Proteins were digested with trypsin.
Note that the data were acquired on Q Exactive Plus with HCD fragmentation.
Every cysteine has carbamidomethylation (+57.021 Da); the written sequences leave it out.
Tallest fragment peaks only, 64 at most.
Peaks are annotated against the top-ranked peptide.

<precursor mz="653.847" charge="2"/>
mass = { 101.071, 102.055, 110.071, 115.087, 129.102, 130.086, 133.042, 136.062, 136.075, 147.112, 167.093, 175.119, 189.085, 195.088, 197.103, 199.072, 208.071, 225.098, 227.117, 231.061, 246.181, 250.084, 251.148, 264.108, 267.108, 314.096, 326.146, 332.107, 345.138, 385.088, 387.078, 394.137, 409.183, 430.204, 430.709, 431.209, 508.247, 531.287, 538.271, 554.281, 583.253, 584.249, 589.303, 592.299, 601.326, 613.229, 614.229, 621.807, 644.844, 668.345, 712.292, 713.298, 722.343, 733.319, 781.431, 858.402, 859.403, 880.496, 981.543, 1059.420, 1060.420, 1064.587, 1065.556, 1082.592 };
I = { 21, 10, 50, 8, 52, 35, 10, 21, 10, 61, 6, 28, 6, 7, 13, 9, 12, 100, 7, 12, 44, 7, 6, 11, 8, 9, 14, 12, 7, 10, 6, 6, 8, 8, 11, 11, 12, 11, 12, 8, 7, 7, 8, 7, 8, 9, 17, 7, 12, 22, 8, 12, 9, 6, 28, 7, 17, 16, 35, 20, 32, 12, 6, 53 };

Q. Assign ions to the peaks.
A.
y1 +R: 175.119
y4 +QLD: 531.287
y5 +H: 668.345
y6 +I: 781.431
y7 +V: 880.496
y8 +T: 981.543
y9 +T: 1082.592
b2 +SH: 225.098
b3 +T: 326.146
y9-H2O: 1064.587
y10-H2O++: 601.326
b4-H2O: 409.183
b5-H2O: 508.247
a2: 197.103
parent-H2O++: 644.844
int(IH): 251.148
imm(Q): 101.071
imm(H): 110.071

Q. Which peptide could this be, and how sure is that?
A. SHTTVIHQLDR, 0.99

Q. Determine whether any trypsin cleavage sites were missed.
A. There are none.